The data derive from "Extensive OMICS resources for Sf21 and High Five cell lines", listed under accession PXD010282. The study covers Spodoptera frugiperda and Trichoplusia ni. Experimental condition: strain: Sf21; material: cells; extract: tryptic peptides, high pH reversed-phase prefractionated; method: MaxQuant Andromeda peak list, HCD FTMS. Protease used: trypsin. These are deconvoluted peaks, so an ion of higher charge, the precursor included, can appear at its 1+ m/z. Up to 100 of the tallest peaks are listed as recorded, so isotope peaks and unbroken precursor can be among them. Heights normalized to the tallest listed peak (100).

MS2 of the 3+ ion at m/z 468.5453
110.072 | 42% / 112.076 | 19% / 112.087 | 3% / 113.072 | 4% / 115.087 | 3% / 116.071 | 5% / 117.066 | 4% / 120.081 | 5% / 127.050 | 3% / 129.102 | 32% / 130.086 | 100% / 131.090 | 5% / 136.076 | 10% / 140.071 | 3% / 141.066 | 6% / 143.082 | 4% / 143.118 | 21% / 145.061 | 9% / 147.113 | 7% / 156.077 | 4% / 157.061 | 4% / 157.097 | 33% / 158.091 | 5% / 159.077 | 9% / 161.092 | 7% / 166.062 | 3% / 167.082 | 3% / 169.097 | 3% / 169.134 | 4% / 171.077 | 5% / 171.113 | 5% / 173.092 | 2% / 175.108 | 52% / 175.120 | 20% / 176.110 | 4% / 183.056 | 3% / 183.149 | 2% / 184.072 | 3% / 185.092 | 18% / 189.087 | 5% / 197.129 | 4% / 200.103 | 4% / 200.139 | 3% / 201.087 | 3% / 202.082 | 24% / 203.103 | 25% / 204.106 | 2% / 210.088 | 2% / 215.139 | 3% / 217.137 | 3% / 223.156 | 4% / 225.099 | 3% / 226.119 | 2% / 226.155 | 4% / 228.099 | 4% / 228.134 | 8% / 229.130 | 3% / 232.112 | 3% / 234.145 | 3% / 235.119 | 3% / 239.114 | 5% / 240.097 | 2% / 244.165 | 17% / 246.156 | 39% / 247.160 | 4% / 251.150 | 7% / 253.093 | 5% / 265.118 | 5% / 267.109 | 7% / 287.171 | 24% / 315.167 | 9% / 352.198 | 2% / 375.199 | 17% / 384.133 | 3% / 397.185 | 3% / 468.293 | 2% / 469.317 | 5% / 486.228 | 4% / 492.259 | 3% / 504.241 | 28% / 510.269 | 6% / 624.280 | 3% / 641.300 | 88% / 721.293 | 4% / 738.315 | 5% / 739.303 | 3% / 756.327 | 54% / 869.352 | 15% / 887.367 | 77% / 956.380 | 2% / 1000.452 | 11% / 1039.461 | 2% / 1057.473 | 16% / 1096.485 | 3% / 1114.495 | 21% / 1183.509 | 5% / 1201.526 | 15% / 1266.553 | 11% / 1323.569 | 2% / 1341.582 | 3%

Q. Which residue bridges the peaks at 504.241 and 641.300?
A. With a residue mass of 137.059, histidine (H) matches the gap of 137.059.

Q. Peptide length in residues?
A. 13 residues.

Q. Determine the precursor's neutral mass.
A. Neutral mass = 3 × (m/z − 1.00728) = 1402.614 Da.

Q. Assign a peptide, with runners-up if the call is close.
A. TTSGGIMDHEEAR
Confidence in the match: 0.99

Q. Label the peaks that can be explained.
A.
- 175.120: y(1)
- 246.156: y(2)
- 375.199: y(3)
- 504.241: y(4)
- 641.300: y(5)
- 756.327: y(6)
- 887.367: y(7)
- 1000.452: y(8)
- 1057.473: y(9)
- 1114.495: y(10)
- 1201.526: y(11)
- 203.103: b(2)
- 158.091: y(1)-NH3
- 229.130: y(2)-NH3
- 486.228: y(4)-H2O
- 738.315: y(6)-H2O
- 739.303: y(6)-NH3
- 869.352: y(7)-H2O
- 1039.461: y(9)-H2O
- 1096.485: y(10)-H2O
- 1183.509: y(11)-H2O
- 185.092: b(2)-H2O
- 175.108: a(2)
- 117.066: int. SG-CO
- 127.050: int. SG-H2O
- 143.118: int. GI-CO
- 145.061: int. SG
- 161.092: int. TS-CO
- 171.077: int. TS-H2O
- 171.113: int. GI
- 173.092: int. EA-CO
- 184.072: int. SGG-H2O
- 189.087: int. TS
- 201.087: int. EA
- 202.082: int. SGG
- 225.099: int. DH-CO
- 228.134: int. GGI
- 239.114: int. HE-CO
- 253.093: int. DH
- 267.109: int. HE
- 315.167: int. SGGI
- 384.133: int. MDH
- 110.072: H immonium
- 112.087: R-NH3 immonium
- 176.110: a(2) isotope
- 204.106: b(2) isotope
- 247.160: y(2) isotope

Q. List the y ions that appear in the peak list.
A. y1, y2, y3, y4, y5, y6, y7, y8, y9, y10 and y11.

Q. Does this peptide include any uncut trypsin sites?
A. Zero missed sites.

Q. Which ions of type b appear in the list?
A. b2.

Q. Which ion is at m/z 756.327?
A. m/z 756.327 represents y(6), namely the last 6 residues (DHEEAR), charge 1+.